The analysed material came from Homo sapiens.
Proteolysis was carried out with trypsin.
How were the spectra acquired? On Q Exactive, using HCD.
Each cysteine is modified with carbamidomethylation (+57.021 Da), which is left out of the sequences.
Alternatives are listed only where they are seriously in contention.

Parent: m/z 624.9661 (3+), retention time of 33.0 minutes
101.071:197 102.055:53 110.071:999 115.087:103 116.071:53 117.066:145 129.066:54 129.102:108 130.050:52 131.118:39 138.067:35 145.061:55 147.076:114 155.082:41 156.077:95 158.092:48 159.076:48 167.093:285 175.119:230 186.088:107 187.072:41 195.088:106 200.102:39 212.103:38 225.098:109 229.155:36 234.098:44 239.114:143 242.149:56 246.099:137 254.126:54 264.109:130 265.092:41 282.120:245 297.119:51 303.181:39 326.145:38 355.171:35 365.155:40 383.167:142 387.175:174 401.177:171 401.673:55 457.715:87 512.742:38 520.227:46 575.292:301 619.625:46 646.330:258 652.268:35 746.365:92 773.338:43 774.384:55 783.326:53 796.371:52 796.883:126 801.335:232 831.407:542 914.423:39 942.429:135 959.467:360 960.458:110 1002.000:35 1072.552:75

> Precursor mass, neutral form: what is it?
It is 1871.876 Da, since (m/z − 1.00728) × 3 gives that value.

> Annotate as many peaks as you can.
175.12 [y1 +R]; 303.18 [y2 +Q]; 575.29 [y5 +GSQ]; 646.33 [y6 +A]; 774.38 [y7 +Q]; 831.41 [y8 +G]; 959.47 [y9 +Q]; 1072.55 [y10 +I]; 145.06 [b2 +GS]; 282.12 [b3 +H]; 383.17 [b4 +T]; 520.23 [b5 +H]; 801.34 [b8 +SGH]; 401.18 [b8 2+]; 914.42 [b9 +I]; 457.72 [b9 2+]; 158.09 [y1-NH3]; 942.43 [y9-NH3]; 264.11 [b3-H2O]; 365.16 [b4-H2O]; 783.33 [b8-H2O]; 512.74 [b10-H2O 2+]; 117.07 [a2]; 254.13 [a3]; 355.17 [a4]; 129.07 [int. AG]; 167.09 [int. GH-CO]; 186.09 [int. QG]; 195.09 [int. GH]; 200.10 [int. QA]; 225.10 [int. SH]; 239.11 [int. HT]; 242.15 [int. IQ]; 326.15 [int. SHT]; 101.07 [immonium Q]; 110.07 [immonium H]

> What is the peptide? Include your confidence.
GSHTHSGHIQGQAGSQQR (prob. 99%)

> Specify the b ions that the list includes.
b2, b3, b4, b5, b8 and b9.